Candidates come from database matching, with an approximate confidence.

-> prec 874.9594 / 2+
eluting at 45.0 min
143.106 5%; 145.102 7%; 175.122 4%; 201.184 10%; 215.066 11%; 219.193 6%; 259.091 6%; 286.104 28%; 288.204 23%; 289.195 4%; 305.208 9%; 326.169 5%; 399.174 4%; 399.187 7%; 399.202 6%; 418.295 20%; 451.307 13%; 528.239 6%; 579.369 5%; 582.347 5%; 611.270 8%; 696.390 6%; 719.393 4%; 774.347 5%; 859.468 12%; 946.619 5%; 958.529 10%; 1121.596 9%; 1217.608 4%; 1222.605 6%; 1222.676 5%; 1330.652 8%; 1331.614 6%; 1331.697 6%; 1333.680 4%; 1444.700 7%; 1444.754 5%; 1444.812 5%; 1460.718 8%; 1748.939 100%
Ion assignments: {"y2": 288.20, "b1": 418.30, "whole tag": 305.21, "y11": 1330.65, "b10": 1460.72, "y1": 175.12}
Candidate peptides:
#1 [iTRAQ8plex]-INELEQSINDLR isolated at M+1 (prob. 45%)
#2 [iTRAQ8plex]-INELEQ[Deamidated]SINDLR (prob. 20%)
#3 [iTRAQ8plex]-INELEQSIN[Deamidated]DLR (prob. 15%)
Protein: Heat shock factor-binding protein (Ahy_A06g027029, A0A445CME2)
Position in protein: 66-77
Taxon: Arachis hypogaea

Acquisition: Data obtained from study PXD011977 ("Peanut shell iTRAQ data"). The material is from Arachis hypogaea. Experimental condition: run type: fraction series; material: shell; extract: high-pH reversed-phase peptide fraction; itraq channels: mixed treatment conditions. Peptides were produced with trypsin as the protease. Instrument: TripleTOF 5600.